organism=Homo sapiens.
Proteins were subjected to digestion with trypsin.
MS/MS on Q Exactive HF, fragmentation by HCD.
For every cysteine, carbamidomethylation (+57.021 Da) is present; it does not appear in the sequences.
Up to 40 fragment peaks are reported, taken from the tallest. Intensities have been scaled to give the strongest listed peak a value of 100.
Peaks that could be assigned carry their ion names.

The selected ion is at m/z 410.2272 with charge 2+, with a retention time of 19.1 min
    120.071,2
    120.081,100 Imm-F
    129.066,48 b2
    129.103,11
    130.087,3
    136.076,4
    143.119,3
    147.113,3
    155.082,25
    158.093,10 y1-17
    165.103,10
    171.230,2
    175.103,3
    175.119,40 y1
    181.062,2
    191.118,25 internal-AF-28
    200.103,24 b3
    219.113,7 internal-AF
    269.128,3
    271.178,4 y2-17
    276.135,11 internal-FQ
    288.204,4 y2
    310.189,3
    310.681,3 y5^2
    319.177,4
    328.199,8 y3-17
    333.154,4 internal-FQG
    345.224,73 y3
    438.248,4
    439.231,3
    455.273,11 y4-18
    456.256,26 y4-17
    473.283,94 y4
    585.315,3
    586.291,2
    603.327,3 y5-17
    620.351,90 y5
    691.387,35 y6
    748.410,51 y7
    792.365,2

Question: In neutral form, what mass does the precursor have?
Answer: A neutral mass of 818.440 Da follows from (m/z − 1.00728) × 2.

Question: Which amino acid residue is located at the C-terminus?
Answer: Arginine, i.e. R.

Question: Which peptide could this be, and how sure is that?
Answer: AGAFQGLR, 0.99

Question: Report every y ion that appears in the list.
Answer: y1, y2, y3, y4, y5, y6 and y7.